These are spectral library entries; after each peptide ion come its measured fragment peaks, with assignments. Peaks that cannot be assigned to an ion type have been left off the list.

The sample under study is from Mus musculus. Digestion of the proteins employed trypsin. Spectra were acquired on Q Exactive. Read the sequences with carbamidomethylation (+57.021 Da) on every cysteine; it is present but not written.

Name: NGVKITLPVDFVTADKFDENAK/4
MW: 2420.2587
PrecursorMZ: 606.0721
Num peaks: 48
169.13 100 int PV-CO
172.07 27 b2
173.09 12 int TA
197.13 37 int PV
201.12 11 y2-NH3
218.15 23 y2
219.15 23 int FV-CO
235.11 90 int DF-CO
244.13 18 int DK
247.14 11 int FV
263.10 70 int DF
271.14 56 b3
298.18 11 b6-H2O 2+
312.15 98 int PVD
315.16 14 y3-NH3
332.19 15 y3
362.17 42 y6 2+
382.21 11 b4-NH3
426.21 13 y7 2+
443.23 11 y4-H2O
456.32 30 int KITL
459.22 38 int PVDF
461.23 36 y4
494.31 22 b5-H2O
512.32 34 b5
569.77 53 y10 2+
576.26 37 y5
595.35 48 b6-H2O
596.35 22 b6-NH3
613.37 55 b6
619.30 19 y11 2+
692.84 17 y12 2+
698.46 13 a7
708.44 26 b7-H2O
709.43 17 b7-NH3
723.32 72 y6
726.45 97 b7
750.35 35 y13 2+
750.86 39 y13 2+ iso1
799.88 23 y14 2+
848.41 14 y15 2+
851.42 46 y7
966.45 35 y8
1037.50 26 y9
1120.54 13 y10-H2O
1121.52 14 y10-NH3
1138.54 94 y10
1237.60 16 y11
Probability correct: 99%

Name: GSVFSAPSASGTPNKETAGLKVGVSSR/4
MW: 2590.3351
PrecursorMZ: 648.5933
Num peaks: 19
212.10 19 int PN
226.12 95 b3-H2O
244.13 18 b3
262.16 14 y2
505.27 67 y5
604.34 100 y6
681.70 88 y21 3+
732.44 38 y7
771.93 62 y15 2+
850.97 27 y17 2+
851.47 37 y17 2+ iso1
902.54 24 y9
930.00 25 y19 2+
973.52 44 y20 2+
974.02 79 y20 2+ iso1
1013.05 25 y21-H2O 2+
1022.05 37 y21 2+
1074.63 53 y11
1203.68 23 y12
Probability correct: 99%

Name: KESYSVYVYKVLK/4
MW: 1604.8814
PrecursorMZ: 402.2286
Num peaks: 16
129.10 39 y1-H2O
130.09 6 y1-NH3
136.08 100 imm. Y
147.11 8 y1
235.14 34 int VY-CO
240.13 6 b2-H2O
258.14 12 b2
263.14 11 int VY
292.16 8 int YK
327.16 7 b3-H2O
328.15 8 b3-NH3
359.26 7 y3
391.23 10 int VYK
487.36 10 y4
650.42 20 y5
749.49 10 y6
Probability correct: 99%